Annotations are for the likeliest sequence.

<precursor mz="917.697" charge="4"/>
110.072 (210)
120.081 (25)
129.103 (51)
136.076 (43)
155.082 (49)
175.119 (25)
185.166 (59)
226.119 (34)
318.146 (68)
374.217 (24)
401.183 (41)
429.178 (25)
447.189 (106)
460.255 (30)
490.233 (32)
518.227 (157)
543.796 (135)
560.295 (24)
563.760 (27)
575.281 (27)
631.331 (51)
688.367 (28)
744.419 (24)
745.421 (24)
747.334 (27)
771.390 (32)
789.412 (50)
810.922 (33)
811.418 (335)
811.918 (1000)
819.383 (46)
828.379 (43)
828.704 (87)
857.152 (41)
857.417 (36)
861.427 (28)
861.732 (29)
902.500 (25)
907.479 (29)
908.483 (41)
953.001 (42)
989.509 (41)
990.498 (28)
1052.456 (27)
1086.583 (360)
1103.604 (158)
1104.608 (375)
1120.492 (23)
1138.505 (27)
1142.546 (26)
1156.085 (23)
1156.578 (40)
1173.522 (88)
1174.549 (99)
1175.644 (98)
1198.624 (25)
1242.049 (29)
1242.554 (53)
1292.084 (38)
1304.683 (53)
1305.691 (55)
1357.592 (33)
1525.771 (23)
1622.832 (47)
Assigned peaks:
1086.583: y10
110.072: Imm-H
543.796: y10++
1173.522: b21++
1305.691: y12-NH3
1242.554: b11
789.412: y7
828.379: b22+++
136.076: Imm-Y
953.001: y17++
1156.578: y21++ 13C
226.119: b2-H2O
1357.592: b12
460.255: y4
1242.049: b22++
688.367: y6
575.281: y5
120.081: Imm-F
175.119: y1
902.500: y8
1156.085: y21++
Sequence: DKPWGYGGYFADPDGHPWEVAHVPSLTLDVEGR
Certainty: probable
Modifications: none
Chemical formula: C169H235N43O50
Theoretical neutral mass: 3666.7168 Da
Intensity explained: 28%
Measured neutral mass: 3666.759 Da
Residues the ladder does not order: D1-A11, P13-H16, P17-A21, P24-S25, V30-G32

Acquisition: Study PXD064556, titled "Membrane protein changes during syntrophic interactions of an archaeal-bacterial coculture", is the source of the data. Organisms in this study: Nitratidesulfovibrio vulgaris str. Hildenborough and Methanococcus maripaludis S2. Sample conditions: material: whole cells; medium: CCMA medium, anaerobic, 37 °C; time: stationary phase. Enzyme used for proteolysis: trypsin. Measured on Orbitrap Exploris 480 (HCD).